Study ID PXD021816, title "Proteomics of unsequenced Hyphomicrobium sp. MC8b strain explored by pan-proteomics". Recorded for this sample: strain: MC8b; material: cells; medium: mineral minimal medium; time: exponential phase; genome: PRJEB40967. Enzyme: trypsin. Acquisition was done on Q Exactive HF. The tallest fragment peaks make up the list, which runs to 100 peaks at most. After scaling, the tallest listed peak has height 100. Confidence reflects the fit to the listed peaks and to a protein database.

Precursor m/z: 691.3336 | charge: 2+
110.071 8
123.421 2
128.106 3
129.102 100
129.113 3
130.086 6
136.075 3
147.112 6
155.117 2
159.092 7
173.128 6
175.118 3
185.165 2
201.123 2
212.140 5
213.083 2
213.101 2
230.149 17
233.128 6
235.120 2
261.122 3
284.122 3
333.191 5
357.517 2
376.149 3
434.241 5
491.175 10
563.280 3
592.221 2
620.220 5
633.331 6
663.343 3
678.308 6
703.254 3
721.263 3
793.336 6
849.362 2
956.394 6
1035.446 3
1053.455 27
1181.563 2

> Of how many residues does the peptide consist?
The peptide is 11 residues long.

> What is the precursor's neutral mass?
In daltons, 1380.653, from (m/z − 1.00728) × 2.

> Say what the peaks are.
ion	m/z
y1 +K	147.112
y2 +W	333.191
y3 +T	434.241
y4 +E	563.280
y5 +D	678.308
y6 +D	793.336
y7 +Y	956.394
y8 +P	1053.455
y9 +K	1181.563
b2 +VT	201.123
y1-H2O	129.102
y1-NH3	130.086
y8-H2O	1035.446
a2	173.128
int(PYD)	376.149
int(PYDD)	491.175
int(PYDDE)	620.220
int(PYDDET)	721.263
immonium Y	136.075
immonium W	159.092

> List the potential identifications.
  VTKPYDDETWK | 99%

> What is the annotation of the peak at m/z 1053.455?
The ion at m/z 1053.455 is y8, corresponding to the last 8 residues (PYDDETWK), charge 1+.

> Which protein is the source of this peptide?
Uncharacterized conserved protein, DUF2126 family (SAMN04488557_3179, A0A1I7NS88, Hyphomicrobium facile), residues 297 to 307.